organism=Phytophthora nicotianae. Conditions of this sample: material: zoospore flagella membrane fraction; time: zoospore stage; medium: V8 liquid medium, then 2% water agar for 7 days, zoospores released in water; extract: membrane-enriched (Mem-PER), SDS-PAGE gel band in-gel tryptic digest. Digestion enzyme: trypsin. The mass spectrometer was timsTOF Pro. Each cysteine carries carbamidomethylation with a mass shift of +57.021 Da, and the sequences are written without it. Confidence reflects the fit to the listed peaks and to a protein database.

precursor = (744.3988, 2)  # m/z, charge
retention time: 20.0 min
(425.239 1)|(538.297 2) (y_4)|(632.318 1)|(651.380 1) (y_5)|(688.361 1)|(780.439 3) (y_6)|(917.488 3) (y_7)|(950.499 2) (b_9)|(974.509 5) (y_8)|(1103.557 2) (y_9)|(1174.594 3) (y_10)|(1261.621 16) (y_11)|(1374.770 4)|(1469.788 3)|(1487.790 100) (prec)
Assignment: LISAEGHEIYISR
ID confidence: 0.99
Calculated monoisotopic mass: 1486.7780 Da; Cleavages seen: 8 of 12; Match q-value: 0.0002; Protein: Elongin-C (AM587_10006653, W2IR84); Location: 17-29; Taxon: Phytophthora nicotianae; Precursor neutral mass: 1486.783 Da; Order not shown by the fragments: Y10-R13